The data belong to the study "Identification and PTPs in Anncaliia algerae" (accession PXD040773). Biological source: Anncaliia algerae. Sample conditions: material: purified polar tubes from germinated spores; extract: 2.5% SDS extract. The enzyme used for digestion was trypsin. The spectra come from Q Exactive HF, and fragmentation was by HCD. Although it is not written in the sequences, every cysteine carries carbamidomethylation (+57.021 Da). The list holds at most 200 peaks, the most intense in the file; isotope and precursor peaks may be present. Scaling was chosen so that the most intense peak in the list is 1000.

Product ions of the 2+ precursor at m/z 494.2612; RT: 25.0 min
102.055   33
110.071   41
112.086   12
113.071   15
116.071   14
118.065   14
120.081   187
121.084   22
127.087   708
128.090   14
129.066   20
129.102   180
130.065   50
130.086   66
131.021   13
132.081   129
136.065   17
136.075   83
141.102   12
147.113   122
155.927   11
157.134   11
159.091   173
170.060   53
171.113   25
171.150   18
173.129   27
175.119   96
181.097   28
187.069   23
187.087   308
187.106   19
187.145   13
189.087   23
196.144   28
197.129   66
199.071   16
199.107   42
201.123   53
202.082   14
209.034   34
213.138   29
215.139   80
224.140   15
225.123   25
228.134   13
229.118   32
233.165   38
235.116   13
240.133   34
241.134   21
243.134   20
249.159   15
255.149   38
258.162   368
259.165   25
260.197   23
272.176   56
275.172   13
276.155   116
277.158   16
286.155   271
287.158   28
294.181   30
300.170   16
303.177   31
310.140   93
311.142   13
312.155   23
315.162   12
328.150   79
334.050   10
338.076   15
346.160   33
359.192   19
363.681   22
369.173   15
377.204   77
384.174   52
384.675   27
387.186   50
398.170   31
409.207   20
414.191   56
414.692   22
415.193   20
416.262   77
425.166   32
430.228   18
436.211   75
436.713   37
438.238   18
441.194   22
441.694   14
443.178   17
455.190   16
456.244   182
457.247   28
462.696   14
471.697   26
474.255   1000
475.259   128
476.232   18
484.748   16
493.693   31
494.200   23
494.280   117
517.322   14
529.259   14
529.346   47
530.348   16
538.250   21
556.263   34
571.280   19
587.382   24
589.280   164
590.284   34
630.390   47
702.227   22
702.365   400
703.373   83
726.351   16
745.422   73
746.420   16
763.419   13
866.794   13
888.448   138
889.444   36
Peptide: VWLDPTEK
Assignment confidence: very high
Mods: none; Error: +0.6 ppm; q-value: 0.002; Taxon: Anncaliia algerae; Observed mass: 986.508 Da; Order not fixed by the main ion series: none
Ion assignments:
m/z 147.11: y1
m/z 276.16: y2
m/z 377.20: y3
m/z 474.26: y4
m/z 589.28: y5
m/z 702.37: y6
m/z 888.45: y7
m/z 286.16: b2
m/z 129.10: y1-H2O
m/z 130.09: y1-NH3
m/z 359.19: y3-H2O
m/z 456.24: y4-H2O
m/z 229.12: y4-NH3²⁺
m/z 436.21: y7-NH3²⁺
m/z 258.16: a2
m/z 171.11: int PT-CO
m/z 181.10: int PT-H2O
m/z 199.11: int PT
m/z 272.18: int WL-CO
m/z 300.17: int WL
m/z 310.14: int PTE-H2O
m/z 328.15: int PTE
m/z 443.18: int DPTE
m/z 102.06: imm(E)
m/z 159.09: imm(W)
m/z 259.17: a2 isotope
m/z 277.16: y2 isotope
m/z 287.16: b2 isotope
m/z 311.14: int PTE-H2O isotope
m/z 436.71: y7-NH3²⁺ isotope
m/z 457.25: y4-H2O isotope
m/z 475.26: y4 isotope
m/z 590.28: y5 isotope
m/z 703.37: y6 isotope
m/z 889.44: y7 isotope